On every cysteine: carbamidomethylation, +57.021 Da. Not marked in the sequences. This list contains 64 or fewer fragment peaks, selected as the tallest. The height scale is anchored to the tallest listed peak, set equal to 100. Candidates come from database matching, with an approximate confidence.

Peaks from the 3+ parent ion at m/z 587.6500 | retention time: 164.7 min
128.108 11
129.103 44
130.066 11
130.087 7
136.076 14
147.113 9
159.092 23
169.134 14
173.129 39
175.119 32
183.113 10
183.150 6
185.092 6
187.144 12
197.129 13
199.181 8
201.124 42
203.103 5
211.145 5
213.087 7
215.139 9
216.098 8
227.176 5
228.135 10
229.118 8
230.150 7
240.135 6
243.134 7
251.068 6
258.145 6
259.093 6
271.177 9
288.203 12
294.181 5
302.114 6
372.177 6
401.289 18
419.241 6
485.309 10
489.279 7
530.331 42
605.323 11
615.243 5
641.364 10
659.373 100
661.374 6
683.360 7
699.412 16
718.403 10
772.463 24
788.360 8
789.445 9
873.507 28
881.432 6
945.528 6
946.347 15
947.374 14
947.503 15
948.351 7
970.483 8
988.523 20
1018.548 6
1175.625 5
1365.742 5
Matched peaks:
175.119 y1 +R
288.203 y2 +I
401.289 y3 +L
530.331 y4 +E
659.373 y5 +E
772.463 y6 +I
873.507 y7 +T
988.523 y8 +D
201.124 b2 +VT
271.177 y2-NH3
641.364 y5-H2O
183.113 b2-H2O
173.129 a2
187.144 int(TI-CO)
197.129 int(TI-H2O)
199.181 int(LI-CO)
215.139 int(TI)
227.176 int(LI)
230.150 int(TK)
240.135 int(KE-H2O)
243.134 int(IE)
258.145 int(KE)
259.093 int(EE)
302.114 int(WD)
372.177 int(IEE)
159.092 Imm-W
Possible peptides: {"VTKEQWDTIEELIR isolated at M+1": "90%"}
Mods: none
Theoretical neutral mass: 1758.9152 Da
Explained intensity: 58%
From protein: 2,4-dienoyl-CoA reductase [(3E)-enoyl-CoA-producing], mitochondrial (DECR1, Q16698)
Position in protein: 317-330
Precursor neutral mass: 1759.928 Da (M+1 peak)

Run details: The sample comes from Homo sapiens. Sample conditions: material: colon mucosa biopsy (sigmoid); clinical group: ulcerative colitis (non-inflamed tissue); method: nanoLC C18, Q Exactive Plus, positive DDA, label-free. Cleaved with trypsin. The method of fragmentation was HCD.